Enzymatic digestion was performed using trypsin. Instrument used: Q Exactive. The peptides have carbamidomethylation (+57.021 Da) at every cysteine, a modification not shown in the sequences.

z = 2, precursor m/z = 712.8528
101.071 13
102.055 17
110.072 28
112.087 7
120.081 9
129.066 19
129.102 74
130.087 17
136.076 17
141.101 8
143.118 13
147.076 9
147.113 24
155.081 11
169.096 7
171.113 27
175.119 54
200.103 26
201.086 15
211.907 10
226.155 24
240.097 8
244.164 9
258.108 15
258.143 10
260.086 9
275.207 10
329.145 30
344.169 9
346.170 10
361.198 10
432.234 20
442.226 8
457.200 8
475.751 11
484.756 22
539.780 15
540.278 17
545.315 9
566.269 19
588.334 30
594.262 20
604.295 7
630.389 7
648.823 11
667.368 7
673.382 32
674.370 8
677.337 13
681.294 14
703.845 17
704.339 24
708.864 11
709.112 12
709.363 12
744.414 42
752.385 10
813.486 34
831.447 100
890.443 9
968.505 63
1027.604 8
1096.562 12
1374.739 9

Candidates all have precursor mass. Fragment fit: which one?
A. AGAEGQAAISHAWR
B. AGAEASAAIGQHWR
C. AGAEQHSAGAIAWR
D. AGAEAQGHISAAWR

Select C (AGAEQHSAGAIAWR).

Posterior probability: 99%
Peak assignments: [(101.071, "a2"), (102.055, "immonium E"), (110.072, "immonium H"), (112.087, "immonium R-NH3"), (129.066, "b2"), (175.119, "y1"), (200.103, "b3"), (201.086, "AE internal"), (240.097, "EQ-H2O internal"), (258.108, "EQ internal"), (329.145, "b4"), (344.169, "y2-NH3"), (361.198, "y2"), (432.234, "y3"), (457.200, "b5"), (475.751, "y9-H2O(2+)"), (484.756, "y9(2+)"), (539.780, "y10-H2O(2+)"), (540.278, "y10-H2O(2+) isotope"), (545.315, "y4"), (566.269, "a6"), (594.262, "b6"), (604.295, "y11-H2O(2+)"), (648.823, "y12(2+)"), (673.382, "y6"), (677.337, "y13(2+)"), (681.294, "b7"), (703.845, "precursor-H2O(2+)"), (704.339, "precursor-NH3(2+)"), (744.414, "y7"), (831.447, "y8"), (968.505, "y9"), (1096.562, "y10")]